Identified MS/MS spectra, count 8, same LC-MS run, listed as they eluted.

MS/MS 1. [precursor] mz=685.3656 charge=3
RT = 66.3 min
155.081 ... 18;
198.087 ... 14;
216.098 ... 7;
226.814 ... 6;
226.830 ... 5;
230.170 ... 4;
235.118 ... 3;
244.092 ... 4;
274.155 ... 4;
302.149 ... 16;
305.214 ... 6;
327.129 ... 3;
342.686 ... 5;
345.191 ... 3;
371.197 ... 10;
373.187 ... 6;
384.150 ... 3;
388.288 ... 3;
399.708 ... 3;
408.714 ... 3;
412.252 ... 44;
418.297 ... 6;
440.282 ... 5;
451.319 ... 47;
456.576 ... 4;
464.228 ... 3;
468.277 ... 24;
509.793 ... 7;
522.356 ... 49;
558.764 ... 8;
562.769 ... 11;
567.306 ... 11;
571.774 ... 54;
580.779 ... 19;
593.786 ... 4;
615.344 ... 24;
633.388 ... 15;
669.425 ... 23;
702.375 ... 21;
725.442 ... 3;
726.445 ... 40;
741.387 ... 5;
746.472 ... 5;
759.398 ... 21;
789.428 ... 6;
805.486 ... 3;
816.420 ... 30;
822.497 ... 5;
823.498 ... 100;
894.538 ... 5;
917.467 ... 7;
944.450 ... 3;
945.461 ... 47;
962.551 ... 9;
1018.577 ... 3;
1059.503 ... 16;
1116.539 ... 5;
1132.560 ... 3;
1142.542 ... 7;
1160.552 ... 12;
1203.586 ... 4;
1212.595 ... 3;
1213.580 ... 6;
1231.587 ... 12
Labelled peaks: y1 +K(+304.21) 451.319; y2 +A 522.356; y3 +F 669.425; y4 +G 726.445; y5 +P 823.498; y5²⁺ 412.252; y6 +A 894.538; b1 +(+304.21)-Y 468.277; b2 +F 615.344; b3 +S 702.375; b4 +G 759.398; b5 +G 816.420; b6 +E 945.461; b7 +N 1059.503; b8 +T 1160.552; b9 +A 1231.587; b4-H2O 741.387; b8-H2O 1142.542; b9-H2O 1213.580; a1 440.282; a6 917.467; a8 1132.560; a9 1203.586; internal PG 155.081; internal NT-H2O 198.087; internal NT 216.098; internal EN 244.092; internal PGF 302.149; internal APGF 373.187; tag ion 305.214
ID: (+304.21)-YFSGGENTAPGFAK(+304.21)
P(correct): 0.99

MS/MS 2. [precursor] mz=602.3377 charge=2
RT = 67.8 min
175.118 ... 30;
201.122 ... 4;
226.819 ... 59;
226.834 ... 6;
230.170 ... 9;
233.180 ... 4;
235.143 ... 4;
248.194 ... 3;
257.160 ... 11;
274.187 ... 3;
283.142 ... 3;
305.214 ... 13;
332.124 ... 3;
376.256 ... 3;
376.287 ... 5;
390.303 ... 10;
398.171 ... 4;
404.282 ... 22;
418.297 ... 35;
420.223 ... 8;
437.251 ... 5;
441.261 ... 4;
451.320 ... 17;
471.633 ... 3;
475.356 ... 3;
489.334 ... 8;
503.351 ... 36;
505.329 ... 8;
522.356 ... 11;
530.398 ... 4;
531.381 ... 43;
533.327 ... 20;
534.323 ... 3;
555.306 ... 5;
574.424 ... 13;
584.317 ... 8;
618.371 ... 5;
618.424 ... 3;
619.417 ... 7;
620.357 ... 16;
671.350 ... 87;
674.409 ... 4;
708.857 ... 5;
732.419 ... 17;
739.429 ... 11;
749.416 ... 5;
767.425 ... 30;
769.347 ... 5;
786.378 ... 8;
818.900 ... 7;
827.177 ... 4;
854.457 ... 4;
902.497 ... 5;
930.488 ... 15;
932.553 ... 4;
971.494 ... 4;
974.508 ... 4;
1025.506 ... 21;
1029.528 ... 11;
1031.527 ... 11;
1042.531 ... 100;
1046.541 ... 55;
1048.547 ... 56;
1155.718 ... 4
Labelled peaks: y1 +R 175.118; y2 +V 274.187; y3 +Y 437.251; y4 +F 584.317; y5 +S 671.350; y6 +D 786.378; b1 +(+304.21)-L 418.297; b2 +D 533.327; b3 +S 620.357; b4 +F 767.425; b5 +Y 930.488; y2-NH3 257.160; y3-NH3 420.223; y6-NH3 769.347; b4-H2O 749.416; a1 390.303; a2 505.329; a4 739.429; a5 902.497; internal SFY 398.171; tag ion 305.214
ID: (+304.21)-LDSFYVR
P(correct): 0.99

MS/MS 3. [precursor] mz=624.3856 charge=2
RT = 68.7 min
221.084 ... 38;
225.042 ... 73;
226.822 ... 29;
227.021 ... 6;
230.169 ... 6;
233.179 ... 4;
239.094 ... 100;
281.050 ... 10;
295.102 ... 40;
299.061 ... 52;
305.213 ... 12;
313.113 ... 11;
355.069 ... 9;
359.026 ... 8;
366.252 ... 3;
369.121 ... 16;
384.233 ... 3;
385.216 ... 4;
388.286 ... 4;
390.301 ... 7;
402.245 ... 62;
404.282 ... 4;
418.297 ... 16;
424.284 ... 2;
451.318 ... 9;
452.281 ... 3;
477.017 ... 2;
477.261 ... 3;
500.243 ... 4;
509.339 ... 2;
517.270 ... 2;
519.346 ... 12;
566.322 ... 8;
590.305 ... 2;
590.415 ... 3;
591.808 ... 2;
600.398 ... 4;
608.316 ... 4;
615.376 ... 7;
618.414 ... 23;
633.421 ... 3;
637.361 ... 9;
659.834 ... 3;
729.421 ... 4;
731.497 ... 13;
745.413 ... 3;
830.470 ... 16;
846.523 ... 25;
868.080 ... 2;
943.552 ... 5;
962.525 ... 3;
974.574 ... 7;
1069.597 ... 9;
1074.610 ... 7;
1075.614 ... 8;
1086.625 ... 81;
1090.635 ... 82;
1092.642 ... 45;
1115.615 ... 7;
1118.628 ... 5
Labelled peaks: y3 +QVR 402.245; y4 +D 517.270; y6 +VL 729.421; y7 +T 830.470; b1 +(+304.21)-L 418.297; b2 +T 519.346; b3 +V 618.414; b4 +L 731.497; b5 +D 846.523; b6 +Q 974.574; y3-H2O 384.233; y3-NH3 385.216; y4-NH3 500.243; b3-H2O 600.398; a1 390.301; a3 590.415; precursor-H2O²⁺ 615.376; tag ion 305.213
ID: (+304.21)-LTVLDQVR
P(correct): 0.99

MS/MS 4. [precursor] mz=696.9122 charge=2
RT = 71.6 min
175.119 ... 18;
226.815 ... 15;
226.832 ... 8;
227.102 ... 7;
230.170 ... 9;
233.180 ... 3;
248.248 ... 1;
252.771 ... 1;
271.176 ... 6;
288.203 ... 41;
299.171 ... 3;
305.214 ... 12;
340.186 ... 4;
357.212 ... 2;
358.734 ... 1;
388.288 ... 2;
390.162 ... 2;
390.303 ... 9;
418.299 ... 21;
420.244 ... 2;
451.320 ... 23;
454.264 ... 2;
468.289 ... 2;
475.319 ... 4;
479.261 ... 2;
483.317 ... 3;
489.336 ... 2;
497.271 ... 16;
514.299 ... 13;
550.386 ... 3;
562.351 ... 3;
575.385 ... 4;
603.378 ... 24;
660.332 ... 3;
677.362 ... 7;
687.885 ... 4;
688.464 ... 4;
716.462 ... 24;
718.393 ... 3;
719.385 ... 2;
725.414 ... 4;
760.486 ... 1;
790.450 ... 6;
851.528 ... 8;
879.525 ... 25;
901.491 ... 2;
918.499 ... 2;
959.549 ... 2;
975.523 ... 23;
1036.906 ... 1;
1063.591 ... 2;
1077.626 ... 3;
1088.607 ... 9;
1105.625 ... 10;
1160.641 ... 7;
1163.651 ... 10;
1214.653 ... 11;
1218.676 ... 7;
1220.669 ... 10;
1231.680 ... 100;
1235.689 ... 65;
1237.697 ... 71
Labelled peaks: y1 +R 175.119; y2 +I 288.203; y4 +PE 514.299; y5 +Y 677.362; y6 +L 790.450; y7 +Q 918.499; y8 +G 975.523; b1 +(+304.21)-L 418.299; b2 +G 475.319; b3 +Q 603.378; b4 +L 716.462; b5 +Y 879.525; b7 +PE 1105.625; y2-NH3 271.176; y4-NH3 497.271; y5-NH3 660.332; y8-H2O²⁺ 479.261; b6-NH3 959.549; a1 390.303; a3 575.385; a4 688.464; a5 851.528; a7 1077.626; internal GQL 299.171; internal PEI 340.186; tag ion 305.214
ID: (+304.21)-LGQLYPEIR
P(correct): 0.99

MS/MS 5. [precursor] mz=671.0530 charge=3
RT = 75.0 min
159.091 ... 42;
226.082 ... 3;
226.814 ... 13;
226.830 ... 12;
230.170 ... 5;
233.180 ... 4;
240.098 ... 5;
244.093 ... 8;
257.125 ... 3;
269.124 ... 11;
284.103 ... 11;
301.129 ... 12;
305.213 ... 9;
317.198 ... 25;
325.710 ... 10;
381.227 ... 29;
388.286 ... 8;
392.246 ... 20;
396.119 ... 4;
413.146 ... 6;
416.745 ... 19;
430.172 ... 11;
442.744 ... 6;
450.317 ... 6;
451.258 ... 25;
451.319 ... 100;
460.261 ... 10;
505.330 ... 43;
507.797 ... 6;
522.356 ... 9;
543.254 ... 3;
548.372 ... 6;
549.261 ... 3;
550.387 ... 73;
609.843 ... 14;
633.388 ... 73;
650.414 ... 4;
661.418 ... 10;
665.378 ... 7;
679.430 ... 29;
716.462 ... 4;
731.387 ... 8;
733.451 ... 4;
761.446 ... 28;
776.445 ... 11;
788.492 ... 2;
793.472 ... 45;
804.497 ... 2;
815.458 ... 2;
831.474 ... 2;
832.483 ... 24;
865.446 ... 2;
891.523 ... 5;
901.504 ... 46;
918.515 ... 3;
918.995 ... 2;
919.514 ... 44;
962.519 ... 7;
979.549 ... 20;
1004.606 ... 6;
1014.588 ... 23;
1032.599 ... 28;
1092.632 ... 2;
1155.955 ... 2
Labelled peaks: y1 +K(+304.21) 451.319; y2 +V 550.387; y3 +E 679.430; y4 +N 793.472; y5 +W 979.549; y6 +L 1092.632; y9³⁺ +QAS 460.261; b1 +(+304.21)-S 392.246; b2 +L 505.330; b3 +Q 633.388; b4 +Q 761.446; b5 +A 832.483; b6 +S 919.514; b7 +L 1032.599; y3-H2O 661.418; y4-NH3 776.445; y5-NH3 962.519; b5-NH3 815.458; b6-H2O 901.504; b7-H2O 1014.588; a4 733.451; a6 891.523; a7 1004.606; precursor-NH3³⁺ 665.378; internal NE-H2O 226.082; internal NE 244.093; internal QQ 257.125; internal WN 301.129; internal WNE 430.172; internal LWNE 543.254; immonium W 159.091; tag ion 305.213
ID: (+304.21)-SLQQASLWNEVK(+304.21)
P(correct): 0.99

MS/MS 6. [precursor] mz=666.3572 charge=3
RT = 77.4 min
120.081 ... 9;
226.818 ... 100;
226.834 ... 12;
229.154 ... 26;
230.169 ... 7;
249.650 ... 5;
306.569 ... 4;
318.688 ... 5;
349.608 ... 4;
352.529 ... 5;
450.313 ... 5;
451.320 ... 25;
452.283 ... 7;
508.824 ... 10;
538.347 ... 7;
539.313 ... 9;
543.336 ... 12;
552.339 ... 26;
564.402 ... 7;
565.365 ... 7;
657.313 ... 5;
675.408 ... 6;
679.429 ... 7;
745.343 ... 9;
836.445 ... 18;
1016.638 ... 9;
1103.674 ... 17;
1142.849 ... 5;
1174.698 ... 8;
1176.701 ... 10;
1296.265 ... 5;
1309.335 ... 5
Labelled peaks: y1 +K(+304.21) 451.320; y2 +L 564.402; y3 +D 679.429; b1 +(+304.21)-F 452.283; b2 +S 539.313; b5 +PAE 836.445; immonium F 120.081
ID: (+304.21)-FSPAEFSTM(+15.99)DLK(+304.21)
P(correct): 0.99

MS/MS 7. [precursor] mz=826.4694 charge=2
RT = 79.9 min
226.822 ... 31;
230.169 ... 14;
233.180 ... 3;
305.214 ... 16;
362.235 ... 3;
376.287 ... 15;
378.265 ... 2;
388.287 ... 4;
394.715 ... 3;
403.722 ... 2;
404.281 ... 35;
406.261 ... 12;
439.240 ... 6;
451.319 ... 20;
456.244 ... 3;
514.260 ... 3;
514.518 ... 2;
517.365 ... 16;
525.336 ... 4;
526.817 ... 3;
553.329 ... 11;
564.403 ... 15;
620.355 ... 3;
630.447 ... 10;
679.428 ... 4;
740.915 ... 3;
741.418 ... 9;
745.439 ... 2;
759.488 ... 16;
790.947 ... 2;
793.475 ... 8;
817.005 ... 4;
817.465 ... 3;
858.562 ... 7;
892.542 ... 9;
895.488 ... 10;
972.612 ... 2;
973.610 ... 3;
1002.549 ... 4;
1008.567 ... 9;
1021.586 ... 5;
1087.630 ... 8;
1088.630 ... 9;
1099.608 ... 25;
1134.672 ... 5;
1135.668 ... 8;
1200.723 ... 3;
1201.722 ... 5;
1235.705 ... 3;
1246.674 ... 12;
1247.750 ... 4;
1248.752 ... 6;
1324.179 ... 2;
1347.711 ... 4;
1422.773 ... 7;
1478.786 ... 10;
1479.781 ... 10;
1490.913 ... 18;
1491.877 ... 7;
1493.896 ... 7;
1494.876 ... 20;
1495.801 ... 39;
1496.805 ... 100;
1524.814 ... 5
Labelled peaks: y9 1002.549; y10 +P 1099.608; y11 +F 1246.674; b1 +(+304.21)-T 406.261; b2 +F 553.329; b6 895.488; b7 +I 1008.567; y4-NH3 514.260; a1 378.265; a2 525.336; precursor-H2O²⁺ 817.465; tag ion 305.214
ID: (+304.21)-TFPSSAILNLER
P(correct): 0.99
Apparently also in the isolation window: (+304.21)-VILEVNDLK(+304.21), charge 2, m/z 826.02; its peaks: y1 451.319; b2 517.365; y2 564.403; b3 630.447; y3 679.428; b4 759.488; y4 793.475; b5 858.562; y5 892.542; y6 1021.586; b7 1087.630; y7 1134.672; y8 1247.750

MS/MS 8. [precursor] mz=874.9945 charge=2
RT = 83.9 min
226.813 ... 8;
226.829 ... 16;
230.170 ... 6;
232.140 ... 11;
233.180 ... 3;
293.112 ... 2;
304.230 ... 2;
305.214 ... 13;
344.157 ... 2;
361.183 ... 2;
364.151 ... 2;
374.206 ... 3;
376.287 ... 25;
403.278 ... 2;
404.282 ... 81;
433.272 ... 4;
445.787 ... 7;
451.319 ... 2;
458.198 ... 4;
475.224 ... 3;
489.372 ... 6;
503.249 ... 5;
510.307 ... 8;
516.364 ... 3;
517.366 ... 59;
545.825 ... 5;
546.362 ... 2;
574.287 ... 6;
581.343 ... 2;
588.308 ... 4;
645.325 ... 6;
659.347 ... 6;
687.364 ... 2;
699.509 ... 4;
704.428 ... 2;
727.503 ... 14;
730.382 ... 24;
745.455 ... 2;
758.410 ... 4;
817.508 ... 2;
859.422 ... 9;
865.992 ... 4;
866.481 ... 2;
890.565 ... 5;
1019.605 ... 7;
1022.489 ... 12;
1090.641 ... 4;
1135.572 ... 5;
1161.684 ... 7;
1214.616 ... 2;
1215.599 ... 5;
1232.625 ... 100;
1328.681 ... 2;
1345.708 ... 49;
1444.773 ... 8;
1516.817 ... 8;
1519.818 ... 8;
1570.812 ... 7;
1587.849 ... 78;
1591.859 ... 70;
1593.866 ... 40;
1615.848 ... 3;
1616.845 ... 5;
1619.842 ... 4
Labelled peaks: y2 +GR 232.140; y3 +E 361.183; y4 +N 475.224; y5 +L 588.308; y6 +A 659.347; y7 +A 730.382; y8 +E 859.422; y9 +Y 1022.489; y10 +L 1135.572; y11 +P 1232.625; y12 +L 1345.708; b1 +(+304.21)-V 404.282; b2 +L 517.366; b4 +PL 727.503; b5 +Y 890.565; b6 +E 1019.605; b7 +A 1090.641; b8 +A 1161.684; y3-NH3 344.157; y4-NH3 458.198; y11-H2O 1214.616; y11-NH3 1215.599; y12-NH3 1328.681; a1 376.287; a2 489.372; a4 699.509; precursor-H2O²⁺ 865.992; precursor-NH3²⁺ 866.481; internal YE 293.112; internal YEA 364.151; internal PLY 374.206; internal PLYE 503.249; internal PLYEA 574.287; internal PLYEAA 645.325; tag ion 305.214
ID: (+304.21)-VLPLYEAALNEGR
P(correct): 0.99

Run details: The sample under study is from Bdellovibrio bacteriovorus HD100. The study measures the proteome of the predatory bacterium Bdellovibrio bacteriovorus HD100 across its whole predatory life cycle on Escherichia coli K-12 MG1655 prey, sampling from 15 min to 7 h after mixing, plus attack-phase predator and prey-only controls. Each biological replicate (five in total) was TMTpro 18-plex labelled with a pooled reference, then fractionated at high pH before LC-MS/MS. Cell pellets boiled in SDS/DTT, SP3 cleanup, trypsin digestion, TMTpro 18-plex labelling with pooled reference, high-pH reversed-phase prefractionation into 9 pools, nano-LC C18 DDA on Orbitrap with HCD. The sample: strain: HD100 and K-12 MG1655; material: cell pellet; genotype: wild type; medium: Ca/HEPES buffer. The peptides result from digestion with trypsin. For these measurements the instrument was Orbitrap Fusion Lumos.